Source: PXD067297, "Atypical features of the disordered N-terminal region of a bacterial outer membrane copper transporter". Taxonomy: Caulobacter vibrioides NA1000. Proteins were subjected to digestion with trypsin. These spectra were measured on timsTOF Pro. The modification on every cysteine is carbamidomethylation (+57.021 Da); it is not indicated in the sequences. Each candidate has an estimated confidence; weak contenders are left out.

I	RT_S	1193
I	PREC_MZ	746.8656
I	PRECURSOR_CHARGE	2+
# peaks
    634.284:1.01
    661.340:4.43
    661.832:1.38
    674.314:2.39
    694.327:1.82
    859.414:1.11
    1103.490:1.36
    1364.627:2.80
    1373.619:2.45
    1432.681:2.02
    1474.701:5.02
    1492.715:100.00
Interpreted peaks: 1103.490 (b9); 1492.715 (parent)
Likeliest peptide: GDFQRPWTDKDK (55%) or anything else (45%)
Precursor neutral mass: 1491.717 Da